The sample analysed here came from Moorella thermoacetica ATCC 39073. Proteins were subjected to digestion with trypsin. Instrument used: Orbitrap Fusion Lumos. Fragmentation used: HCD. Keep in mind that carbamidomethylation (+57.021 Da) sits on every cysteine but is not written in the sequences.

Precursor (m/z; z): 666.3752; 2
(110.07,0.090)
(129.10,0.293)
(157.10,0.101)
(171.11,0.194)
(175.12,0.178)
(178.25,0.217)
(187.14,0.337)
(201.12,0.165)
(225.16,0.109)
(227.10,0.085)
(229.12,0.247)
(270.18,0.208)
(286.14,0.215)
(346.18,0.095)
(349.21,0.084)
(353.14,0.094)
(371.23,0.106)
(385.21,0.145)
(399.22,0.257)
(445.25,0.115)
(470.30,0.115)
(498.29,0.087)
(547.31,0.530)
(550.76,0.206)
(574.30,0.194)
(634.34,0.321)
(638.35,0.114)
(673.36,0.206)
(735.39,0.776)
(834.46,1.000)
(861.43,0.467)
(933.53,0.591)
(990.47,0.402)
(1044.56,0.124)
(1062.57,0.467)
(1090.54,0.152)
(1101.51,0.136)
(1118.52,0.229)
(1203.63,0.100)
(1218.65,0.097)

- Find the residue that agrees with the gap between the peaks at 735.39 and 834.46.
  The interval measures 99.07 and matches valine (V), residue mass 99.07.

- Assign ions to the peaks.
  349.21 (y3 +TTK) | 547.31 (y5 +PT) | 634.34 (y6 +S) | 735.39 (y7 +T) | 834.46 (y8 +V) | 933.53 (y9 +V) | 1062.57 (y10 +E) | 1218.65 (y12 +GV) | 171.11 (b2 +LG) | 270.18 (b3 +V) | 399.22 (b4 +E) | 498.29 (b5 +V) | 129.10 (y1-H2O) | 1044.56 (y10-H2O) | 371.23 (a4) | 470.30 (a5) | 157.10 (int GV) | 201.12 (int VT) | 229.12 (int VE) | 286.14 (int GVE) | 385.21 (int GVEV)

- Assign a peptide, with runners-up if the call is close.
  {"LGVEVVTSPTTTK": "99%"}
Probable second peptide in the scan: TLQEGMVEVGNR/2 at m/z 666.83, with 175.12 (y1) | 346.18 (y3) | 445.25 (y4) | 574.30 (y5) | 673.36 (y6) | 861.43 (y8) | 990.47 (y9) | 1118.52 (y10)